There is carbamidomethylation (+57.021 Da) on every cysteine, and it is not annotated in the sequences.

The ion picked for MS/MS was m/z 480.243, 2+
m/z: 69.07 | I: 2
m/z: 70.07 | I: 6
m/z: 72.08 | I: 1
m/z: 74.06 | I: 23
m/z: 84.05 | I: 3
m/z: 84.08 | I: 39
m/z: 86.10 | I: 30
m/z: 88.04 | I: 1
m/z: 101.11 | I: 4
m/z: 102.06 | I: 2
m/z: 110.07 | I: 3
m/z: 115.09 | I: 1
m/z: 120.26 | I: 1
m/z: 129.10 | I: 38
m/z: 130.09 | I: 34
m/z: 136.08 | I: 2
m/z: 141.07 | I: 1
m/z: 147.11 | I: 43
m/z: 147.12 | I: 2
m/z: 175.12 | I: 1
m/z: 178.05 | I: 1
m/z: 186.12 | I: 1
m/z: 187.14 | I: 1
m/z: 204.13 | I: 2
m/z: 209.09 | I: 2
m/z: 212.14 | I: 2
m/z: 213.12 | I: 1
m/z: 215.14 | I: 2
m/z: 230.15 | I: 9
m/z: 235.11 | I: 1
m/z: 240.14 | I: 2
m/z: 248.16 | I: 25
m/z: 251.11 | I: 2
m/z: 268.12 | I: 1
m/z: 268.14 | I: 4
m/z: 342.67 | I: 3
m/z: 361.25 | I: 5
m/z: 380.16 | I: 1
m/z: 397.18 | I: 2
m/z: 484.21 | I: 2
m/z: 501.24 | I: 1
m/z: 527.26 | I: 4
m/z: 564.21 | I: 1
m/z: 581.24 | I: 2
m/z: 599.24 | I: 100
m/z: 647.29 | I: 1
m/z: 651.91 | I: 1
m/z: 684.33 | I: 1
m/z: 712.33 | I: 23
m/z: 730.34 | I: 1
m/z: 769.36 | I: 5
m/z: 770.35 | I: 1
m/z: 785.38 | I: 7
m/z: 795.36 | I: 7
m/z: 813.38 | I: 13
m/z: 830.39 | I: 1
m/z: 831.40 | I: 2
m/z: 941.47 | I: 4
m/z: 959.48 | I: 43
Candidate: [Gln->pyro-Glu]-QRESDITK (confidence 99%)
Modified residues: cyclisation to pyroglutamate on the N-terminus
Share of listed intensity explained: 89%
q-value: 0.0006
Organism: Mus musculus
Observed mass: 958.471 Da
Residues the ladder does not order: Q1-R2
Matched peaks: 147.11 = y1 | 248.16 = y2 | 361.25 = y3 | 268.14 = b2 | 397.18 = b3 | 484.21 = b4 | 599.24 = b5 | 712.33 = b6 | 813.38 = b7 | 129.10 = y1-H2O | 130.09 = y1-NH3 | 230.15 = y2-H2O | 251.11 = b2-NH3 | 380.16 = b3-NH3 | 581.24 = b5-H2O | 795.36 = b7-H2O | 84.05 = a1 | 240.14 = a2 | 684.33 = a6 | 785.38 = a7 | 959.48 = parent | 187.14 = IT-CO internal | 215.14 = IT internal | 74.06 = imm T | 84.08 = imm K-NH3 | 86.10 = imm L/I | 88.04 = imm D | 101.11 = imm K | 102.06 = imm E

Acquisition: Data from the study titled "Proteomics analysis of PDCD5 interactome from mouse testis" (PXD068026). The sample was sourced from Mus musculus. Sample conditions: material: testis; genotype: wild type; extract: PDCD5 immunoprecipitate. Proteolysis was carried out with trypsin. Spectra from Q Exactive Plus. Fragment m/z values are singly charged equivalents where a charge could be assigned, and as recorded otherwise.